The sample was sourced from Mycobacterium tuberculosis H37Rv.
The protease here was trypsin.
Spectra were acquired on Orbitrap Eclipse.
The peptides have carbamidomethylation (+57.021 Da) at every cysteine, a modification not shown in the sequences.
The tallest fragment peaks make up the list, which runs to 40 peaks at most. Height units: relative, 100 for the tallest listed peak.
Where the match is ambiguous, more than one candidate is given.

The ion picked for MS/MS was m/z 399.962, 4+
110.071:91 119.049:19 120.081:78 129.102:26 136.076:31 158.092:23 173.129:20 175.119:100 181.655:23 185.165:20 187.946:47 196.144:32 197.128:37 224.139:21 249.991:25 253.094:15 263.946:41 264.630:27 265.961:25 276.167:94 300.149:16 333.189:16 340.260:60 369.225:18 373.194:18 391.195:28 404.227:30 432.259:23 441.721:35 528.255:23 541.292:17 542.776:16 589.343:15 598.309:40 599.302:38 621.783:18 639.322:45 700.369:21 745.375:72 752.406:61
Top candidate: VLARPGAADFAHDTR
ID confidence: 90%
Could also be: none close
Modified residues: none
Formula: C69H109N23O21
Monoisotopic mass: 1595.8168 Da
Explained intensity: 36%
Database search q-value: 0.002
Organism: Mycobacterium tuberculosis
Order not fixed by the main ion series: V1-F10
What each peak is: imm. H = 110.071 | imm. F = 120.081 | y1-NH3 = 158.092 | y1 = 175.119 | a2 = 185.165 | y4++ = 264.630 | y2 = 276.167 | y5++ = 300.149 | y3 = 391.195 | y4 = 528.255